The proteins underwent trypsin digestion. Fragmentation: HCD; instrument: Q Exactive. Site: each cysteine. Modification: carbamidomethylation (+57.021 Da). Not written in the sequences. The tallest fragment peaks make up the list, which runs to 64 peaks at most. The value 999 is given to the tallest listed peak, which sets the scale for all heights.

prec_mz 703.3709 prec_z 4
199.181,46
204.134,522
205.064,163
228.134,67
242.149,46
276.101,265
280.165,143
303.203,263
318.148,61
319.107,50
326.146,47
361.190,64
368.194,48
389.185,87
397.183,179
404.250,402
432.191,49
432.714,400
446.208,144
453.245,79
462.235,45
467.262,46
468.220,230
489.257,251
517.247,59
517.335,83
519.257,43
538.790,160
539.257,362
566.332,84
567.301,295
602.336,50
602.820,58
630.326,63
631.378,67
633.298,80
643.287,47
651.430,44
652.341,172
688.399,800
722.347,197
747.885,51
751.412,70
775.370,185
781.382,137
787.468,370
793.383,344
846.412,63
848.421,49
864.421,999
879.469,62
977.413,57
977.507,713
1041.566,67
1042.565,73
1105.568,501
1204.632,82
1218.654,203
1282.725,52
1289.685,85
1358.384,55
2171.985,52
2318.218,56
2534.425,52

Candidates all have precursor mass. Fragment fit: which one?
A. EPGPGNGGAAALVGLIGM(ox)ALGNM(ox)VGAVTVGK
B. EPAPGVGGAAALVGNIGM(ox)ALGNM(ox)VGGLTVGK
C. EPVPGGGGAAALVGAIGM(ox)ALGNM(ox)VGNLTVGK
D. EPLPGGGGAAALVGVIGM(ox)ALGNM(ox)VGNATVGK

Answer: C, EPVPGGGGAAALVGAIGM(ox)ALGNM(ox)VGNLTVGK. Count of matched b and y ions: 4 for A, 5 for B, 15 for C and 3 for D.

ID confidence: 0.99
Ions assigned: 204.13 y2; 303.20 y3; 404.25 y4; 517.34 y5; 631.38 y6; 688.40 y7; 787.47 y8; 1105.57 y11; 1218.65 y12; 1289.69 y13; 722.35 b9; 793.38 b10; 864.42 b11; 977.51 b12; 1204.63 b15; 1041.57 y11-CH4SO; 462.24 b5-H2O; 519.26 b6-H2O; 633.30 b8-H2O; 775.37 b10-H2O; 846.41 b11-H2O; 205.06 int GM(ox); 228.13 int NL; 242.15 int GAI; 276.10 int GM(ox)A; 318.15 int IGM(ox); 319.11 int GNM(ox); 326.15 int PGGGG; 389.19 int AIGM(ox); 397.18 int PGGGGA; 432.19 int LGNM(ox); 1042.57 y11-CH4SO iso1